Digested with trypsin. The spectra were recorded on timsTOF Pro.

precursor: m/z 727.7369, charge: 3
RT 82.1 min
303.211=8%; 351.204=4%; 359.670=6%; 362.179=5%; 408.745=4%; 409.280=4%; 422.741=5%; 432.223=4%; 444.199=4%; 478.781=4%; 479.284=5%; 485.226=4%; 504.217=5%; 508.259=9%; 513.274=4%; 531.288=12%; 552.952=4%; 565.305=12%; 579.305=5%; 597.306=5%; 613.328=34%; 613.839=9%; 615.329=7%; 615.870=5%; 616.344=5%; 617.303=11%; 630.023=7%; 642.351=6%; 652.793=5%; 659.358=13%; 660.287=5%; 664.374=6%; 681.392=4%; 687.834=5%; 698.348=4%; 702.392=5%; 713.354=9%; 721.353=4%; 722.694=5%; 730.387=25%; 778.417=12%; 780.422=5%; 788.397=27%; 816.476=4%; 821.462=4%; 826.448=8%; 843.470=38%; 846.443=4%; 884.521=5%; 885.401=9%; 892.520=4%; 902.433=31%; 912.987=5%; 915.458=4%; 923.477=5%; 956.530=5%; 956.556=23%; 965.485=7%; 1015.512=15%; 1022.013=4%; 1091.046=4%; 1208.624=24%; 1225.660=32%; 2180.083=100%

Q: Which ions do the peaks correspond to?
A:
m/z 432.223: y3+
m/z 504.217: NFQN internal
m/z 508.259: y8++
m/z 513.274: y4-H2O+
m/z 531.288: y4+
m/z 613.328: y10++
m/z 616.344: b5+
m/z 702.392: a6+
m/z 713.354: b6-NH3+
m/z 730.387: b6+
m/z 788.397: y6+
m/z 826.448: b7-NH3+
m/z 843.470: b7+
m/z 885.401: y7-NH3+
m/z 902.433: y7+
m/z 956.556: b8+
m/z 1015.512: y8+
m/z 1208.624: y10-NH3+
m/z 1225.660: y10+

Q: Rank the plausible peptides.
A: IINFQNILPLINEQVEQR 0.99

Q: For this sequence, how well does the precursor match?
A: Calculation gives m/z 727.7391, hence an error of -3.0 ppm.

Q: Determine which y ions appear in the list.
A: y3, y4, y6, y7, y8 and y10.

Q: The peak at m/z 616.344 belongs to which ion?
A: The annotation at m/z 616.344 is b5+, which stands for the first 5 residues (IINFQ), charge 1+.

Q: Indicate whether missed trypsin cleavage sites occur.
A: No missed cleavages.